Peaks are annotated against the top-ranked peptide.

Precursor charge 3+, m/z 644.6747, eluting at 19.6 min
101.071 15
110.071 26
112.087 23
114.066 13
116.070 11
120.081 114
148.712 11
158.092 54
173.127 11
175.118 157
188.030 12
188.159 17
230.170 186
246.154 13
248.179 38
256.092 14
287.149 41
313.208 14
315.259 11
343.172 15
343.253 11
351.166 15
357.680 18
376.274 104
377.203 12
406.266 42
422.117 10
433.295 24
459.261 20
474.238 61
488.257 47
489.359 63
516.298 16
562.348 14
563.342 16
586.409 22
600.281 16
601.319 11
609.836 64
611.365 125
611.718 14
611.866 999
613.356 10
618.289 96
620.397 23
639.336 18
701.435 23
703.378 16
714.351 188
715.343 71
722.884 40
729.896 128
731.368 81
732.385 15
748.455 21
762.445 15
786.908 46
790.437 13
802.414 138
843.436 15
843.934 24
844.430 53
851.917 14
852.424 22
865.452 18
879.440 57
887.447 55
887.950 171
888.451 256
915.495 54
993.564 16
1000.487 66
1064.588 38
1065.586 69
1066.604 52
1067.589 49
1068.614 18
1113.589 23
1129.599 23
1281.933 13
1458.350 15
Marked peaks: 175.118 [y(1) +R], 246.154 [y(2) +A], 488.257 [y(4) +QN], 714.351 [y(6) +PE], 357.680 [y(6)++], 601.319 [y(10)++], 729.896 [y(13)++ +GSL], 474.238 [b(2) +[TMT6plex]-ED], 618.289 [b(4) +GS], 731.368 [b(5) +L], 802.414 [b(6) +A], 915.495 [b(7) +L], 609.836 [b(9)++ +FR], 722.884 [b(11)++ +PE], 786.908 [b(12)++ +Q], 843.934 [b(13)++ +N], 879.440 [b(14)++ +A], 158.092 [y(1)-NH3], 343.172 [y(3)-NH3], 1000.487 [y(8)-NH3], 1113.589 [y(9)-NH3], 600.281 [b(4)-H2O], 703.378 [a(5)], 101.071 [Q immonium], 112.087 [R-NH3 immonium], 120.081 [F immonium], 230.170 [whole tag]
Peptide matches:
1. [TMT6plex]-EDGSLALFRPEQNAR (prob. 99%)
Formula: C80[13C]4H135N24[15N]O27
Error: -2.1 ppm
Bond coverage: 10 of 14
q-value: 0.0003
Neutral mass: 1931.002 Da

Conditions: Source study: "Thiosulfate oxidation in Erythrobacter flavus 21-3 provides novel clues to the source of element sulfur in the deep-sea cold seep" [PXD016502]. Organism: Qipengyuania flava. Sample conditions: strain: 21-3; genome: CP032228; material: cells; genotype: wild type; medium: 2216E marine broth in artificial seawater. The digestion used trypsin. Spectra were recorded on Q Exactive Plus using HCD fragmentation.